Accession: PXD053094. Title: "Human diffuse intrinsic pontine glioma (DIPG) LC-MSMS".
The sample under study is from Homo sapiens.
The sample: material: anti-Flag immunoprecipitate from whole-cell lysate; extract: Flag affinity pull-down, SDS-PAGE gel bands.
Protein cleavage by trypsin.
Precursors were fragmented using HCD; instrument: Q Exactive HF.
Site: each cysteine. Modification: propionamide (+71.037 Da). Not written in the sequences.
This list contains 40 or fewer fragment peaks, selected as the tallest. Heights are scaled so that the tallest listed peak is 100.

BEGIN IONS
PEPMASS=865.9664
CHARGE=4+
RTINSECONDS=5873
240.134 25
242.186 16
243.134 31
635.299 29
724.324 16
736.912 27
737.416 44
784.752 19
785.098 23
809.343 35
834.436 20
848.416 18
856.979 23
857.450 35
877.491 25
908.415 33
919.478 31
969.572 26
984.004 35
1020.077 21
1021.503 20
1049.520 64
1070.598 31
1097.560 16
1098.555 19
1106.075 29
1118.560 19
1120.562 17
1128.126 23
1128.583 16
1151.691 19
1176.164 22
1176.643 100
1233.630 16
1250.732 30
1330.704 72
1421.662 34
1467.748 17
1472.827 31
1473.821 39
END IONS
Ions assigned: 242.19 [b2], 635.30 [y7], 809.34 [y8], 834.44 [y16^2+], 908.42 [y9], 919.48 [y18^2+], 984.00 [y19^2+], 1021.50 [y10], 1049.52 [y20^2+], 1097.56 [y21-NH3^2+], 1106.08 [y21^2+], 1120.56 [y11], 1233.63 [y12], 1250.73 [b11], 1330.70 [y13], 1467.75 [y14]
Best match: LKLPILSEEQVIMEAVAEHPIVIVCGETGSGK
Estimated probability: 0.90
Modifications: only the fixed ones; Chemical formula: C153H258N38O48S2; Monoisotopic mass: 3459.8357 Da; Precursor mass error: +0.2 ppm; Backbone bonds with an ion: 14 of 31; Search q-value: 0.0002; Taxon: Homo sapiens; Order taken from the database: L1-K2, L3-V11, A15-V16, A17-E18, G26-K32